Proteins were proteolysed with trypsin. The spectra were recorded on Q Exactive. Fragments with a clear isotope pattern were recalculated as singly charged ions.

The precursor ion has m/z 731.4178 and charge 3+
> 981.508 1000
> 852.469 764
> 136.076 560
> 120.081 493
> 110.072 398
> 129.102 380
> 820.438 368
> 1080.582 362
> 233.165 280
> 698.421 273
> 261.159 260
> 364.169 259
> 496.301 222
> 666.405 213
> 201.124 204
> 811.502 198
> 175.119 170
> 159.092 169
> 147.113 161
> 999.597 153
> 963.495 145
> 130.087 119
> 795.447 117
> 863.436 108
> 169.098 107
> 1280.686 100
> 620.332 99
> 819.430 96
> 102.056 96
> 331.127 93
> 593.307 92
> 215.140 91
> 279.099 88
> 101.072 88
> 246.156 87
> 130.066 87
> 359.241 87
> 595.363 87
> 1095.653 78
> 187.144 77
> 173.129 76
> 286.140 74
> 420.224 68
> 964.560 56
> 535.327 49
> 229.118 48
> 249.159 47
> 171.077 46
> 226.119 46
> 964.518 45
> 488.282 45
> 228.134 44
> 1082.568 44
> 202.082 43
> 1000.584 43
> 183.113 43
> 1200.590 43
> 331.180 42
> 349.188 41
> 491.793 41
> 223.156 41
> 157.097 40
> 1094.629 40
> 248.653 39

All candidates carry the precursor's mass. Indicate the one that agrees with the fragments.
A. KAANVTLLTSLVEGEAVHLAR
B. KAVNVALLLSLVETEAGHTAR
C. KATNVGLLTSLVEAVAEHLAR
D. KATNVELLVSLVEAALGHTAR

KAANVTLLTSLVEGEAVHLAR, listed as A.

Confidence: confident
Fragment ions: 102.06 [E immonium], 110.07 [H immonium], 173.13 [VT-CO internal], 175.12 [y(1)], 183.11 [b(2)-NH3], 187.14 [TL-CO internal], 201.12 [VT internal], 215.14 [TL internal], 229.12 [VE internal], 246.16 [y(2)], 248.65 [y(4)++], 286.14 [VEG internal], 359.24 [y(3)], 496.30 [y(4)], 595.36 [y(5)], 666.41 [y(6)], 698.42 [b(7)], 795.45 [y(7)], 811.50 [b(8)], 852.47 [y(8)], 963.50 [y(9)-H2O], 981.51 [y(9)], 1080.58 [y(10)], 1095.65 [b(11)-NH3], 1280.69 [y(12)]